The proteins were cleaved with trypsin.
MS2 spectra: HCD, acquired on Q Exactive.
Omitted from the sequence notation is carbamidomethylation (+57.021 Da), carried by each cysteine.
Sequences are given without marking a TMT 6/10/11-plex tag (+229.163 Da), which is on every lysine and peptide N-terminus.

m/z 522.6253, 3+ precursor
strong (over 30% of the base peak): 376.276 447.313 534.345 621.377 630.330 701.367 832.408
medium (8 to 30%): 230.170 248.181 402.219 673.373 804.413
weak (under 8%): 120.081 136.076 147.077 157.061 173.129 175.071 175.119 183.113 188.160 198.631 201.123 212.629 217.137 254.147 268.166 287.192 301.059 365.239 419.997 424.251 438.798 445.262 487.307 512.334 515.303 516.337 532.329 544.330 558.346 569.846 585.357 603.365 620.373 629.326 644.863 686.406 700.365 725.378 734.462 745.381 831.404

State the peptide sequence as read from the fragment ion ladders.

The 3+ precursor at m/z 522.6253 corresponds to a neutral mass of 1564.854 Da.

We read the y series from the C-terminus, starting from water plus a proton (19.018):
y1 376.276: +357.258 = K(+229.16)
y2 447.313: +71.037 = A
y3 534.345: +87.032 = S
y4 621.377: +87.032 = S
y5 734.462: +113.085 = L/I
The gap from the last y ion to the whole peptide (MH+) is 831.40, which corresponds to unidentified residues

Beginning at a proton (1.007), read the b ions from the N-terminus:
b1 287.192: +286.185 = G with the terminal +229.16
b2 402.219: +115.027 = D
b3 515.303: +113.084 = L/I
b4 630.330: +115.027 = D
b5 701.367: +71.037 = A
b6 832.408: +131.041 = M

Calculated mass 1564.854 Da; matched peptide GDIDAMISSAK. The mass differences alone cannot distinguish L from I.

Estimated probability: 0.99
Assigned peaks: 376.276: y1; 447.313: y2; 534.345: y3; 621.377: y4; 734.462: y5; 287.192: b1; 402.219: b2; 515.303: b3; 630.330: b4; 701.367: b5; 832.408: b6; 516.337: y3-H2O; 603.365: y4-H2O; 424.251: y6-H2O²⁺; 487.307: a3; 673.373: a5; 804.413: a6; 147.077: SS-CO internal; 157.061: SS-H2O internal; 173.129: IS-CO internal; 175.071: SS internal; 183.113: IS-H2O internal; 201.123: IS internal; 230.170: intact tag